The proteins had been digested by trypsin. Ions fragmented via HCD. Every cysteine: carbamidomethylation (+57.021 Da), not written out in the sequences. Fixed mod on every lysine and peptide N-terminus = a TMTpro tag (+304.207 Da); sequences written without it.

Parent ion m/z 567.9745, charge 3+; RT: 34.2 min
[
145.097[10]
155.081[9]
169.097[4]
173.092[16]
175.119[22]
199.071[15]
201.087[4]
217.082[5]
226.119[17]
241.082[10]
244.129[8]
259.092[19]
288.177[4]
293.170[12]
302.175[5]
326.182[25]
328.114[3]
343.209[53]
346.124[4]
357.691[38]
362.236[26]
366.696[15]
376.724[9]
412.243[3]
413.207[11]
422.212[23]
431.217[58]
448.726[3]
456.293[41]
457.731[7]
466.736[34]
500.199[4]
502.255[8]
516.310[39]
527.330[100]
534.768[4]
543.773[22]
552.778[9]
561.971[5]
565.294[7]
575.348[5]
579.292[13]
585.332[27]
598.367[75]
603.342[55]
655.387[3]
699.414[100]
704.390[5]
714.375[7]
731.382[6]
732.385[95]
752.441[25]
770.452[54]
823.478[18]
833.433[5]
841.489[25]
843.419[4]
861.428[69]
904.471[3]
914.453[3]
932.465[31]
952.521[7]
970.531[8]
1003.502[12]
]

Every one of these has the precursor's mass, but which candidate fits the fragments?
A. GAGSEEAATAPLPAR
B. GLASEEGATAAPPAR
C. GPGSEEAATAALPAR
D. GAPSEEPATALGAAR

C

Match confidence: 99%
Ions assigned: y1 175.119, y3 343.209, y4 456.293, y5 527.330, y6 598.367, y7 699.414, y8 770.452, y9 841.489, y10 970.531, b1 362.236, b3 516.310, b4 603.342, b5 732.385, b6 861.428, b7 932.465, b8 1003.502, y3-NH3 326.182, y8-H2O 752.441, y8-H2O²⁺ 376.724, y9-H2O 823.478, y9-H2O²⁺ 412.243, y10-H2O 952.521, b4-H2O 585.332, b5-H2O 714.375, b6-H2O 843.419, b7-H2O 914.453, a4 575.348, a5 704.390, a6 833.433, a7 904.471, precursor-H2O³⁺ 561.971, int AT-CO 145.097, int PG 155.081, int PA 169.097, int AT 173.092, int SE-H2O 199.071, int EA 201.087, int SE 217.082, int AAT-H2O 226.119, int EE-H2O 241.082, int AAT 244.129, int EE 259.092, int SEE-H2O 328.114, int SEE 346.124, int PGSEE 500.199